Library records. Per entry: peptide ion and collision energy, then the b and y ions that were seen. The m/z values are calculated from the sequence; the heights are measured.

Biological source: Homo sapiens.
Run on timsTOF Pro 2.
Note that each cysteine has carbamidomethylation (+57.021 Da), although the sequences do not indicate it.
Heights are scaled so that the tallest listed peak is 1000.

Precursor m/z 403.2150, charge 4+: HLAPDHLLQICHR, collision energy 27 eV
```text
826.435 : 307 = y6
713.351 : 588 = y5
671.326 : 849 = b6
585.293 : 1000 = y4
534.267 : 378 = b5
472.209 : 681 = y3
392.709 : 319 = b7++
```

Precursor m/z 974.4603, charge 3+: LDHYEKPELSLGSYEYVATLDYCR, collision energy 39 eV
```text
1212.589 : 756 = b10
1160.541 : 580 = y9
1048.005 : 676 = b18++
1012.486 : 767 = b17++
1012.473 : 750 = b8
997.477 : 261 = y8
962.952 : 676 = b16++
898.409 : 312 = y7
881.420 : 920 = b15++
827.372 : 506 = y6
735.367 : 835 = b13++
726.324 : 1000 = y5
663.340 : 892 = b11++
613.240 : 381 = y4
606.798 : 369 = b10++
563.282 : 790 = b9++
498.213 : 438 = y3
```

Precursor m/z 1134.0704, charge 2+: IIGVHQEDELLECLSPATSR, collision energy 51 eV
```text
1619.758 : 81 = y14
1490.716 : 148 = y13
1376.706 : 75 = b12
1247.663 : 151 = b11
1134.579 : 1000 = b10
1133.562 : 103 = y10
1021.495 : 213 = b9
1020.478 : 121 = y9
892.452 : 143 = b8
891.435 : 265 = y8
777.425 : 171 = b7
648.383 : 223 = b6
618.321 : 81 = y6
531.289 : 275 = y5
520.324 : 189 = b5
363.199 : 285 = y3
284.197 : 106 = b3
262.151 : 165 = y2
```

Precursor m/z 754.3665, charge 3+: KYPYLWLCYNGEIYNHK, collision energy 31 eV
```text
1458.688 : 376 = b11
1297.563 : 312 = y10
1137.532 : 367 = y9
1124.560 : 513 = b8
1066.999 : 667 = y16++
1057.993 : 667 = b16++
985.467 : 432 = y15++
974.469 : 628 = y8
964.529 : 581 = b7
932.442 : 107 = b14++
860.426 : 436 = y7
855.409 : 402 = y13++
851.445 : 863 = b6
850.911 : 756 = b13++
803.405 : 444 = y6
798.867 : 479 = y12++
794.369 : 564 = b12++
729.847 : 756 = b11++
705.827 : 632 = y11++
701.337 : 461 = b10++
674.362 : 491 = y5
665.366 : 397 = b5
649.285 : 564 = y10++
569.270 : 748 = y9++
561.278 : 722 = y4
552.282 : 615 = b4
482.768 : 675 = b7++
430.717 : 761 = y7++
426.226 : 688 = b6++
402.206 : 919 = y6++
398.215 : 620 = y3
337.685 : 1000 = y5++
292.166 : 453 = b2
```

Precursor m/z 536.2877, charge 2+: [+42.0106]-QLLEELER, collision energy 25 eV
```text
897.456 : 61 = b7
768.414 : 49 = b6
675.331 : 1000 = y5
655.330 : 167 = b5
546.288 : 327 = y4
526.287 : 92 = b4
417.246 : 141 = y3
397.245 : 184 = b3
304.162 : 159 = y2
284.160 : 89 = b2
```